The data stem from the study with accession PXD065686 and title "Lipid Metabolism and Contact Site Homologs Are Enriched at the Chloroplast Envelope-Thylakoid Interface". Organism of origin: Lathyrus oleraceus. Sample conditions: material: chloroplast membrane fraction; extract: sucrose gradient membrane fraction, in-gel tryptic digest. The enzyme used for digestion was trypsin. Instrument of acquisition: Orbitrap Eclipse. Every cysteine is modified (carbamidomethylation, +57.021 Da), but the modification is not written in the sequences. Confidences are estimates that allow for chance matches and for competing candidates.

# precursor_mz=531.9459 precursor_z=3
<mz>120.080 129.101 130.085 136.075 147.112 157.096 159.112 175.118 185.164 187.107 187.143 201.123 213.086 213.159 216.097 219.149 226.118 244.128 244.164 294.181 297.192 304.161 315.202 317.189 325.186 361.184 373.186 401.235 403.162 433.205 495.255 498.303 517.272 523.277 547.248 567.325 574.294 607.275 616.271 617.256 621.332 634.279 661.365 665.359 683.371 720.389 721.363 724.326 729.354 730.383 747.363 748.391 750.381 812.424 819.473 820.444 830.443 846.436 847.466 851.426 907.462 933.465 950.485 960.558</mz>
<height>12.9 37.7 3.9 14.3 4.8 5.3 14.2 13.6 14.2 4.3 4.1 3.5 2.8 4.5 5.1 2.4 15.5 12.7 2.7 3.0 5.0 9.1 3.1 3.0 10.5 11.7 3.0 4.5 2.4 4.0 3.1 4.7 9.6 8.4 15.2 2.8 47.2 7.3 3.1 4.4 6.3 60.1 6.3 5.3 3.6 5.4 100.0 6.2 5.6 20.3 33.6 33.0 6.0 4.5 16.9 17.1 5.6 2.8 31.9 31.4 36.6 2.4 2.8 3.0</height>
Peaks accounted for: 136.08 = Y immonium | 175.12 = y1+ | 304.16 = y2+ | 433.21 = y3+ | 498.30 = b4+ | 547.25 = y4+ | 616.27 = y5-H2O+ | 617.26 = y5-NH3+ | 634.28 = y5+ | 661.37 = b5+ | 729.35 = y6-H2O+ | 730.38 = b6-H2O+ | 747.36 = y6+ | 748.39 = b6+ | 819.47 = a7+ | 830.44 = b7-NH3+ | 846.44 = y7+ | 847.47 = b7+ | 933.47 = y8+ | 960.56 = b8+
Plausible peptides: {"LREVYSVLSNEER": "99%"}
PTMs: none
Calculated monoisotopic mass: 1592.8158 Da
Error: +0.0 ppm
Matched intensity: 37%
Backbone bonds with an ion: 9 of 12
Protein match: J domain-containing protein (KIW84_076178, A0A9D4VXD5)
Residues: 181-193
Order not shown by the fragments: L1-V4